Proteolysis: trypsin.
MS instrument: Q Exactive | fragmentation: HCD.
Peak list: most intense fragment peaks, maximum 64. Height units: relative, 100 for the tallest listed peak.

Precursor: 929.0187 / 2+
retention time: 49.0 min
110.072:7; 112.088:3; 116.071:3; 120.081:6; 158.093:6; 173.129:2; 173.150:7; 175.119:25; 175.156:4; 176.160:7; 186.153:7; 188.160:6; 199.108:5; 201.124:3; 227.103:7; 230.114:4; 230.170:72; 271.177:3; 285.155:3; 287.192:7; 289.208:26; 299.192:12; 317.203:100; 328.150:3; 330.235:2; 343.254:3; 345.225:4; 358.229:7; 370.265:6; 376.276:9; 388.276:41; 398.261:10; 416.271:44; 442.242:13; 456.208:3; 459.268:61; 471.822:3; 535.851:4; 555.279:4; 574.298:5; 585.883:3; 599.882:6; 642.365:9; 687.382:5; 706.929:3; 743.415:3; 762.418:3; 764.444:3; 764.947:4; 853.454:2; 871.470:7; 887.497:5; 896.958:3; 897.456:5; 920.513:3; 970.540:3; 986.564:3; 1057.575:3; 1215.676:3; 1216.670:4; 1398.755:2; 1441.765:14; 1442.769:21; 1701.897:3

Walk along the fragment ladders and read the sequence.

Since the precursor at m/z 929.0187 has charge 2+, its neutral mass is 1856.023 Da.

Reading from the C-terminal end, the y series starts at water plus a proton (19.018):
y1 175.119: +156.101 = R
y3 345.225: +170.106 = tentatively A + V, or G + L/I, order unknown
y4 459.268: +114.043 = N
y5 574.298: +115.030 = D
y6 687.382: +113.084 = L/I
y8 887.497: +200.115 = tentatively L/I + S, or T + V, order unknown
y9 986.564: +99.067 = V
y11 1215.676: +229.112 = tentatively Q + T, order unknown
y13 1441.765: +226.089 = tentatively E + P, order unknown
The last y ion falls 415.27 short of MH+, which corresponds to tentatively S + V, after taking off the terminal +229.16, order unknown

b series, read from the N-terminus, starting from a proton (1.007):
b1 317.203: +316.196 = S with the terminal +229.16
b2 416.271: +99.068 = V
b4 642.365: +226.094 = tentatively E + P, order unknown
b5 743.415: +101.050 = T
b6 871.470: +128.055 = Q
b7 970.540: +99.070 = V
b8 1057.575: +87.035 = S

Across the two ladders, b 1057.575 to the complement of y 687.382: 113.08 = L/I

Partial sequence: [+229.1629]-SV(226.094 Da)TQVSLLDN(170.106 Da)R. I and L are not distinguished.

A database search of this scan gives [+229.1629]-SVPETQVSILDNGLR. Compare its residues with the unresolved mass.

PE accounts for the 226.094 gap (calc. 226.095).
GL accounts for the 170.106 gap (calc. 170.106).
The whole peptide comes to 1856.021 Da, against 1856.023 measured.

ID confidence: 99%
Labelled peaks:
y1	175.119
y3	345.225
y4	459.268
y5	574.298
y6	687.382
y8	887.497
y9	986.564
y11	1215.676
y13	1441.765
b1	317.203
b2	416.271
b4	642.365
b5	743.415
b6	871.470
b7	970.540
b8	1057.575
y1-NH3	158.093
y2-NH3	271.177
y4-NH3	442.242
b2-H2O	398.261
a1	289.208
a2	388.276
p-NH3(2+)	920.513
int. SI-CO	173.129
int. PE-CO	199.108
int. SI	201.124
int. PE	227.103
int. TQ	230.114
int. NGL	285.155
int. PET	328.150
int. PETQ	456.208
int. PETQV	555.279
Imm-R-NH3	112.088
intact tag	230.170
y11 isotope	1216.670
y13 isotope	1442.769